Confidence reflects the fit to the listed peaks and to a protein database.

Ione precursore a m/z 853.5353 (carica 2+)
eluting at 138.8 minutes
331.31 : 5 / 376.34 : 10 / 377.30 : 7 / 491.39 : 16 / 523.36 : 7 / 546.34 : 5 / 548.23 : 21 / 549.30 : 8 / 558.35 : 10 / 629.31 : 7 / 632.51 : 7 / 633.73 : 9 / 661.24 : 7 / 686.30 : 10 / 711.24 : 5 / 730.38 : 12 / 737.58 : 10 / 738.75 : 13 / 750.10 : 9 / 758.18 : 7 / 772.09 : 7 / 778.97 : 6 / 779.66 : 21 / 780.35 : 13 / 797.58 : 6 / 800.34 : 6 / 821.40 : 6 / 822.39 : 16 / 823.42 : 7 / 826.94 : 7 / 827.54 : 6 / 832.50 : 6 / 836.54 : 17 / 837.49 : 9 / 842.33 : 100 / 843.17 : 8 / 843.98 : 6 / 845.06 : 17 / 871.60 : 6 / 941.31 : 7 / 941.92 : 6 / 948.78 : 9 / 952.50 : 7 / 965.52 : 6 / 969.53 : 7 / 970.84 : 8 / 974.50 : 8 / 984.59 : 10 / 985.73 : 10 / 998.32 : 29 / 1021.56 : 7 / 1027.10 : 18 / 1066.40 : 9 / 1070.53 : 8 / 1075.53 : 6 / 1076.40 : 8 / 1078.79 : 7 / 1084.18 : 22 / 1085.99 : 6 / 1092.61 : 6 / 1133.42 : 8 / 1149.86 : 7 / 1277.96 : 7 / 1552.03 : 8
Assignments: 376.34 y1 +K[TMT6plex], 523.36 y2 +F, 737.58 y4 +TL, 836.54 y5 +V, 331.31 b1 +[TMT6plex]-T, 558.35 b4 +VGA, 629.31 b5 +A, 686.30 b6 +G, 969.53 b9 +ALV, 1070.53 b10 +T, 837.49 y5 M+1
Peptide call: [TMT6plex]-TVGAAGALVTLFK[TMT6plex]
Posterior probability: 90%
Mods: a TMT 6/10/11-plex tag on the N-terminus and a TMT 6/10/11-plex tag on K13
Formula: C74[13C]8H138N16[15N]2O20
Theoretical neutral mass: 1705.0544 Da
Mass error: +1.0 ppm
Cleavages seen: 9 of 12
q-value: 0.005
From protein: Aspartate aminotransferase (PAPYR_10342, A0ABQ8U9X9)
Species: Paratrimastix pyriformis
Observed mass: 1705.056 Da
Stretches of unproven order: V2-A4, A7-L8

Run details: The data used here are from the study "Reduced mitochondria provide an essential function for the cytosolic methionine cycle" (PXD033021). The biological material was derived from Paratrimastix pyriformis. Conditions of this sample: material: cells; tmt channels: differential centrifugation subcellular fractions (LOPIT). enzyme=trypsin. Peptides were fragmented with CID and the spectra were recorded on Orbitrap Fusion. Fragment tolerance: 0.5 m/z.